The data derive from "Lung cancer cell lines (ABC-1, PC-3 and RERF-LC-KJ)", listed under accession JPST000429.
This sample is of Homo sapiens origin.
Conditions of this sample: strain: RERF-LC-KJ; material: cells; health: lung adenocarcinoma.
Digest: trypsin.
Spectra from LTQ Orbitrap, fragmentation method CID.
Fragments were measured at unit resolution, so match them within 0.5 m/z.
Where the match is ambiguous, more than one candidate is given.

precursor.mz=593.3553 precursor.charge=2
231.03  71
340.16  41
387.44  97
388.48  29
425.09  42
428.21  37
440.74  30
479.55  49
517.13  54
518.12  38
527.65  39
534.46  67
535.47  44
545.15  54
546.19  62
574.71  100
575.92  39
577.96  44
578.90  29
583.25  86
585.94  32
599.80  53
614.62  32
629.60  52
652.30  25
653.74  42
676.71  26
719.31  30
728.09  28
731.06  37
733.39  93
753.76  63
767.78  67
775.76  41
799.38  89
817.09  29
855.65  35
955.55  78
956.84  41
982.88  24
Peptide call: LLLIQAFRPD (95%)
Mods: none | Calculated monoisotopic mass: 1184.6917 Da | Mass error: +3.6 ppm | Backbone bonds with an ion: 5 of 9 | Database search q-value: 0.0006 | Protein match: Cytoplasmic dynein 1 heavy chain 1 (DYNC1H1, Q14204) | Location: 3990-3999 | Organism: Homo sapiens | Cleavage: one end was not made by the enzyme | Residues whose order the peaks leave open: Q5-A6, P9-D10
Peak labels:
231.03  y2
340.16  b3
534.46  y4
652.30  b6
733.39  y6
799.38  b7
955.55  b8